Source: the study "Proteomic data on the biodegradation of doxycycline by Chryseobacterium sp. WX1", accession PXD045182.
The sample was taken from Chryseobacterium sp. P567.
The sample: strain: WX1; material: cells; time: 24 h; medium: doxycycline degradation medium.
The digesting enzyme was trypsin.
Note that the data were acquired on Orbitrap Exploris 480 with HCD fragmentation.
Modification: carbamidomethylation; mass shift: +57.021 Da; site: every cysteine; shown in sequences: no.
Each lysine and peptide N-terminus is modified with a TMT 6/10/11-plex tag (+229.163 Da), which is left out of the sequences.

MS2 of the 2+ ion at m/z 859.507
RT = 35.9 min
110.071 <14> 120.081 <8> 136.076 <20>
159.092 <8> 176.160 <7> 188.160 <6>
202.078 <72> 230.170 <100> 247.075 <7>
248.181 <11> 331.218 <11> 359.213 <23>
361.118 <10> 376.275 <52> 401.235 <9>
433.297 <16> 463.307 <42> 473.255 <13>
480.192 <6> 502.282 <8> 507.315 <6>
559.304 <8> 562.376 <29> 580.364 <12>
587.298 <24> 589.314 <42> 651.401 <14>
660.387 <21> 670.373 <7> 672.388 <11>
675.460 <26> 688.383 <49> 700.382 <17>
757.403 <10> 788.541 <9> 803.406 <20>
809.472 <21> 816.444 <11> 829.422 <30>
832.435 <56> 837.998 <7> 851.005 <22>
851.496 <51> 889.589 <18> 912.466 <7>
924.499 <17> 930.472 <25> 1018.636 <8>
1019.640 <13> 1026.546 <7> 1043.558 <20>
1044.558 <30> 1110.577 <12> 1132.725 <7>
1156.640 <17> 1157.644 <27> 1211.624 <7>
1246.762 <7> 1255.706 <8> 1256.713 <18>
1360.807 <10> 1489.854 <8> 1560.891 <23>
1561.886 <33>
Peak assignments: y1 (376.275), y2 (463.307), y3 (562.376), y4 (675.460), y5 (788.541), y6 (889.589), y7 (1018.636), b1 (359.213), b2 (473.255), b3 (587.298), b4 (700.382), b5 (829.422), b6 (930.472), b7 (1043.558), b8 (1156.640), b9 (1255.706), b6-H2O (912.466), a1 (331.218), a3 (559.304), a4 (672.388), intact tag (230.170)
Top hit: ENNLETIIVSK
Match confidence: 0.99
Also possible: none in contention
Theoretical neutral mass: 1717.0027 Da
Backbone bonds with an ion: 10 of 10
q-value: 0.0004
Order not shown by the fragments: none